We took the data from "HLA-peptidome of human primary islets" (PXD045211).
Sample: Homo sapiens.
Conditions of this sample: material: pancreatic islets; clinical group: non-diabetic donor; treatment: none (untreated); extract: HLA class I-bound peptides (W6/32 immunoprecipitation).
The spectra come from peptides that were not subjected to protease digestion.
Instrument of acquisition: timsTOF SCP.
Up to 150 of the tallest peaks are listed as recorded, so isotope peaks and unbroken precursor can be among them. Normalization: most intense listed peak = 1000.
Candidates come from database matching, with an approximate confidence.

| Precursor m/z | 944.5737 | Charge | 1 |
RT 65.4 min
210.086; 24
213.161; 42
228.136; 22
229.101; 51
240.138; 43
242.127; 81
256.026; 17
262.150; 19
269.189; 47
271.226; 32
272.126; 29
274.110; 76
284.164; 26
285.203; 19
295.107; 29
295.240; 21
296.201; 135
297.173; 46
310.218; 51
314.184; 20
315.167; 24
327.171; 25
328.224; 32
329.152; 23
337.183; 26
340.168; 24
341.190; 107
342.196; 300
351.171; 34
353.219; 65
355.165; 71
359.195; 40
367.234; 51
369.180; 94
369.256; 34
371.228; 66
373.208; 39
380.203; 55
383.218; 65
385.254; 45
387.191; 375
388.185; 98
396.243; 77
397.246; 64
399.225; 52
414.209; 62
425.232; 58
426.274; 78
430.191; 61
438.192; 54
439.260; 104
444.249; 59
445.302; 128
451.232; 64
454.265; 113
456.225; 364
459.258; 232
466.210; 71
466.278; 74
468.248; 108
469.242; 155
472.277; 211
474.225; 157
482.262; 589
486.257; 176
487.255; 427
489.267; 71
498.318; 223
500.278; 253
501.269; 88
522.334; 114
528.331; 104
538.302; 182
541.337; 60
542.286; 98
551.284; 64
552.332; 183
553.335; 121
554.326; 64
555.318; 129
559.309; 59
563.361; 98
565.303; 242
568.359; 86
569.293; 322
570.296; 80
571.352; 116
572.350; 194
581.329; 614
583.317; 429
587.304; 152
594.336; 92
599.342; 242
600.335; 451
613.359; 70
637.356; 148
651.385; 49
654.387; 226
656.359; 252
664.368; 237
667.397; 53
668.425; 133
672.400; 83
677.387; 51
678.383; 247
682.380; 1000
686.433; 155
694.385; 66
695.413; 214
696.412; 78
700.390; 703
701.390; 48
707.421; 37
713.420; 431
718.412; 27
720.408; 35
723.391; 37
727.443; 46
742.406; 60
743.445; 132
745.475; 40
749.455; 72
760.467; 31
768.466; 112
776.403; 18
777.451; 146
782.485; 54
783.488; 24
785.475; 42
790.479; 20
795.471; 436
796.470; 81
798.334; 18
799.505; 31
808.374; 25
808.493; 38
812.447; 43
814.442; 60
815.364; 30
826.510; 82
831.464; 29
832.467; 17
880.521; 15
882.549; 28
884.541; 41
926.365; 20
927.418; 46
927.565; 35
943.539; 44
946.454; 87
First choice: GSIEIVTIL (60%) / LLDGTVTLI (25%) / GILTDVTLL (5%)
Observed mass: 943.566 Da
Marked peaks under the best match: y4 at 445.302, b4 at 387.191, b5 at 500.278, b6 at 599.342, b7 at 700.390, y3-H2O at 328.224, b4-H2O at 369.180, b5-H2O at 482.262, b6-H2O at 581.329, b7-H2O at 682.380, b8-H2O at 795.471, a4 at 359.195, a5 at 472.277, a6 at 571.352, a7 at 672.400, b7 isotope at 701.390, b8-H2O isotope at 796.470